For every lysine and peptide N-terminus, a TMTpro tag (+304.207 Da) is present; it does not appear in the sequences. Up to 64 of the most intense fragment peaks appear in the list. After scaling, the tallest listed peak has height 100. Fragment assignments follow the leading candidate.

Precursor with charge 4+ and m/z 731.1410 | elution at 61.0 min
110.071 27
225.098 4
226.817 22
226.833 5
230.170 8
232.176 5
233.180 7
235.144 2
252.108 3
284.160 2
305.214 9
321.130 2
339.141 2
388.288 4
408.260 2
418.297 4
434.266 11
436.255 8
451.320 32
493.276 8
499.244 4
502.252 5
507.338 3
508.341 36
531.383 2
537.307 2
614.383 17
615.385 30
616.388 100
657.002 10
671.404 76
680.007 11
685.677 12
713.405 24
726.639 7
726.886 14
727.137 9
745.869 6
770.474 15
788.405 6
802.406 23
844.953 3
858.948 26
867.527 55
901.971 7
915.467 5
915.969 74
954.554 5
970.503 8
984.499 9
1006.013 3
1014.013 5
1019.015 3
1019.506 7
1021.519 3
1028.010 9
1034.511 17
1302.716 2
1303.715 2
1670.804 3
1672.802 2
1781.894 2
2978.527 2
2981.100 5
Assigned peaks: 110.071 H immonium, 225.098 HS internal, 252.108 NH internal, 284.160 SPV internal, 305.214 intact tag, 321.130 NHS-H2O internal, 339.141 NHS internal, 408.260 a1, 434.266 y5²⁺, 436.255 b1, 451.320 y1, 493.276 b2, 508.341 y2, 537.307 y7-H2O²⁺, 671.404 y3, 685.677 b16³⁺, 726.639 p-H2O⁴⁺, 726.886 p-NH3⁴⁺, 727.137 p-NH3⁴⁺ iso1, 745.869 b11²⁺, 770.474 y4, 802.406 b12²⁺, 858.948 b13²⁺, 867.527 y5, 915.969 b14²⁺, 954.554 y6, 984.499 b15²⁺, 1019.015 b16-H2O²⁺, 1019.506 b16-NH3²⁺, 1028.010 b16²⁺, 1034.511 b7
Proposed peptide: MGPVTEDERNGLINHSPVYGK [very strong, 99%]
Modifications: only the fixed ones
Precursor error: -0.5 ppm
Share of listed intensity explained: 61%
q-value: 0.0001
Residues the ladder does not order: P3-D7, E8-G11

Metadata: The peptides come from proteins digested with trypsin. Acquired on Orbitrap Fusion Lumos.